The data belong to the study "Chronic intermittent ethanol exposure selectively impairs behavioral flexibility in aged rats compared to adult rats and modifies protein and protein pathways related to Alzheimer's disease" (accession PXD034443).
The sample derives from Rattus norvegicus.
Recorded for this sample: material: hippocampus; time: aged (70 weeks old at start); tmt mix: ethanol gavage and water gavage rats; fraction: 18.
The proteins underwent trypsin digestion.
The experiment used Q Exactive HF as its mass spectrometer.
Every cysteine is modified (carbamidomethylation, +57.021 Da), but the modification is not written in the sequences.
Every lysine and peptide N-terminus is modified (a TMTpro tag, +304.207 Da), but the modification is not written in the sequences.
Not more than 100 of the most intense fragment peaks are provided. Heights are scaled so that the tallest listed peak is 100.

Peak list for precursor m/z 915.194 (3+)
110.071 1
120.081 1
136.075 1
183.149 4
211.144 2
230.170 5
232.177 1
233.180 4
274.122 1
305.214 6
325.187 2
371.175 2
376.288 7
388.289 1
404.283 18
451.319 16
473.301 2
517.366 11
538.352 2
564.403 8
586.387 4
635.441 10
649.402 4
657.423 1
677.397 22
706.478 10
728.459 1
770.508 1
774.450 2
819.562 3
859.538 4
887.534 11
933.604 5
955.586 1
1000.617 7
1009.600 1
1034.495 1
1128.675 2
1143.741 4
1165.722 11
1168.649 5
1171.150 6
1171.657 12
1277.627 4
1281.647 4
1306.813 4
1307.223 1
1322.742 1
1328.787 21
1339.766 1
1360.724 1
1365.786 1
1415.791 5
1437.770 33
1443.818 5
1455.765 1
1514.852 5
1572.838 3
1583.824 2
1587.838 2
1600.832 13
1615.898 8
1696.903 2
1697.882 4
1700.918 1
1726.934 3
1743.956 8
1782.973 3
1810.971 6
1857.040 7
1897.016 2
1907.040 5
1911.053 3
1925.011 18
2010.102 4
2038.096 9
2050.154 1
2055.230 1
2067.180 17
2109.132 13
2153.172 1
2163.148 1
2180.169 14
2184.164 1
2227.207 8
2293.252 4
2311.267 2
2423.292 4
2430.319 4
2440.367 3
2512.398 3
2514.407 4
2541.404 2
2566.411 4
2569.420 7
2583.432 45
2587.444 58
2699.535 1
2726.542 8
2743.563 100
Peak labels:
451.319  y1
564.403  y2
635.441  y3
706.478  y4
819.562  y5
933.604  y6
1143.741  y8
1306.813  y9
1443.818  y10
1514.852  y11
1615.898  y12
1743.956  y13
1857.040  y14
2067.180  y16
2227.207  y17
404.283  b1
517.366  b2
677.397  b3
774.450  b4
887.534  b5
1000.617  b6
1128.675  b7
1437.770  b10
1600.832  b11
1697.882  b12
1810.971  b13
1925.011  b14
2038.096  b15
2109.132  b16
2180.169  b17
2293.252  b18
1726.934  y13-NH3
2050.154  y16-NH3
2163.148  b17-NH3
376.288  a1
649.402  a3
859.538  a5
1572.838  a11
1782.973  a13
1897.016  a14
2010.102  a15
2743.563  precursor
183.149  int PI-CO
211.144  int PI
274.122  int LC
325.187  int PIN
371.175  int LCP
136.075  Y immonium
305.214  intact tag
Peptide: VLCPIIQTADYPINLAAIK plus a sodium ion in place of a proton (+21.982 Da), site not determined
Reliability: probable
Competing matches: none close
Precursor neutral mass: 2742.560 Da